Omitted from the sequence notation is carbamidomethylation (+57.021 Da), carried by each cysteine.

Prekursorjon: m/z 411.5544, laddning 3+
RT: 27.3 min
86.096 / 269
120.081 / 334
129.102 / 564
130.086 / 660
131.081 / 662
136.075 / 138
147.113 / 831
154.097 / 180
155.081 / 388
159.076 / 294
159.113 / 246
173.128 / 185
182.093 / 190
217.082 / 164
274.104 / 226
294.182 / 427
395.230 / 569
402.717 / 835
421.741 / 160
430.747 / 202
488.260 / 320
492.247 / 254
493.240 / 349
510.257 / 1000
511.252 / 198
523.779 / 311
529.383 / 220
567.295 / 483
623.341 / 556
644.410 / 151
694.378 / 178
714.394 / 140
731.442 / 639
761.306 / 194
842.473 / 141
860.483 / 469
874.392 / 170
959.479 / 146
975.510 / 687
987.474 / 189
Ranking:
* VSADESDRLLK	99%
Modified residues: none
Molecular formula: C51H89N15O20
Explained intensity: 54%
Cleavages seen: 8 of 10
Measured neutral mass: 1231.641 Da
Residues the ladder does not order: R8-L10
Marked peaks:
86.096 / 269 (Imm-L/I)
120.081 / 334 (?)
129.102 / 564 (y1-18)
130.086 / 660 (y1-17)
131.081 / 662 (int SA-28)
136.075 / 138 (?)
147.113 / 831 (y1)
154.097 / 180 (?)
155.081 / 388 (?)
159.076 / 294 (int SA)
159.113 / 246 (a2)
173.128 / 185 (?)
182.093 / 190 (?)
217.082 / 164 (int ES)
274.104 / 226 (int SAD)
294.182 / 427 (?)
395.230 / 569 (?)
402.717 / 835 (?)
421.741 / 160 (y7-18^2)
430.747 / 202 (y7^2)
488.260 / 320 (y8^2)
492.247 / 254 (?)
493.240 / 349 (?)
510.257 / 1000 (?)
511.252 / 198 (?)
523.779 / 311 (y9^2)
529.383 / 220 (y4)
567.295 / 483 (y10^2)
623.341 / 556 (?)
644.410 / 151 (y5)
694.378 / 178 (?)
714.394 / 140 (?)
731.442 / 639 (y6)
761.306 / 194 (?)
842.473 / 141 (y7-18)
860.483 / 469 (y7)
874.392 / 170 (?)
959.479 / 146 (?)
975.510 / 687 (y8)
987.474 / 189 (?)
Looks chimeric with: QALDTFK, 2+, precursor 411.72. Ions: y2 (294.182), y3 (395.230), y4 (510.257), y5 (623.341), y6 (694.378)

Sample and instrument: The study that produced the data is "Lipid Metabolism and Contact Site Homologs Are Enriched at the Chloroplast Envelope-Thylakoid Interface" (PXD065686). Sample species: Lathyrus oleraceus. Sample conditions: material: chloroplast membrane fraction; extract: sucrose gradient membrane fraction, in-gel tryptic digest. Enzymatic digestion was performed using trypsin. Instrument of acquisition: Orbitrap Eclipse.